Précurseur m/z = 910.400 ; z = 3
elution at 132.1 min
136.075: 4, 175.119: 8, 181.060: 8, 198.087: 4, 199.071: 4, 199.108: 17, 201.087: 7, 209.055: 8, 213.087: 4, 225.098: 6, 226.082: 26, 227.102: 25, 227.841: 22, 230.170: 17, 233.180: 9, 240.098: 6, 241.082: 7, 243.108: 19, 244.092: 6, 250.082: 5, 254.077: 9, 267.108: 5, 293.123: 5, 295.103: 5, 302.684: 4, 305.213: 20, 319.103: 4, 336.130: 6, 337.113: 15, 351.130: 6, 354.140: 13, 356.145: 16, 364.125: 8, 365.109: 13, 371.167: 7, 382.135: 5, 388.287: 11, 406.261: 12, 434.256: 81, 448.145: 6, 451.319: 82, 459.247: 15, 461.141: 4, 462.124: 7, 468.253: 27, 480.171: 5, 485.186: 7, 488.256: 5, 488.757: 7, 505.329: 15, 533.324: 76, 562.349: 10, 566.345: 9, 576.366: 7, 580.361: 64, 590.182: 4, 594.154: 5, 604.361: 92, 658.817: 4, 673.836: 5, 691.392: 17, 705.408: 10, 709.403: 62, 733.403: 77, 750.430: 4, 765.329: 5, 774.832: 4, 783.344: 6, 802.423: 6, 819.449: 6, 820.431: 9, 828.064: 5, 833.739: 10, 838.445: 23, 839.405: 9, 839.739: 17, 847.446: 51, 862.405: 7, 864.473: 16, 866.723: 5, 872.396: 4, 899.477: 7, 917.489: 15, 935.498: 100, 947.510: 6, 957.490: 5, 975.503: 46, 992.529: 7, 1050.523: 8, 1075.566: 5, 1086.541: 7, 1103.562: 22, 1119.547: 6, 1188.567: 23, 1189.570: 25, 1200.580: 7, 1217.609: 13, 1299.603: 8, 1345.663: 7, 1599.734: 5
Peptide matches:
* (tmtpro)-EVAENQQNQS(ph)S(ph)DPEEEK(tmtpro) [firm, 99%]
Molecular formula: C93[13C]14H173N25[15N]4O49P2
Backbone bonds with an ion: 15 of 16
Protein: Band 4.1-like protein 2 (EPB41L2, O43491)
Protein positions: 29-45
Organism: Homo sapiens
Annotated peaks:
451.32,y1
580.36,y2
709.40,y3
838.45,y4
935.50,y5
468.25,y5 2+
1050.52,y6
434.26,b1
533.32,b2
604.36,b3
733.40,b4
847.45,b5
975.50,b6
1103.56,b7
1217.61,b8
1345.66,b9
562.35,y2-H2O
691.39,y3-H2O
820.43,y4-H2O
917.49,y5-H2O
459.25,y5-H2O 2+
1119.55,y7-H3PO4
957.49,b6-H2O
1086.54,b7-NH3
1200.58,b8-NH3
406.26,a1
505.33,a2
576.37,a3
705.41,a4
819.45,a5
947.51,a6
1075.57,a7
199.11,int PE-CO
201.09,int AE
213.09,int DP
226.08,int EN-H2O
227.10,int PE
243.11,int NQ
244.09,int EN
356.15,int PEE
371.17,int NQQ
485.19,int PEEE
305.21,tag ion

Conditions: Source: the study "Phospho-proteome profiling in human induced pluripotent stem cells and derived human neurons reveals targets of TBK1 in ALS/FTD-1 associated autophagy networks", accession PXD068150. The sample comes from Homo sapiens. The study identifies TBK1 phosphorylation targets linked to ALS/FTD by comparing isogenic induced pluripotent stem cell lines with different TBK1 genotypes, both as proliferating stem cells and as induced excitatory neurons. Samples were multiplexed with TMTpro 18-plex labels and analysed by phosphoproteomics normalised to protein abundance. Experimental condition: method: TMTpro 18-plex, Orbitrap HCD MS2. Digestion of the proteins employed trypsin. Fragmentation: HCD.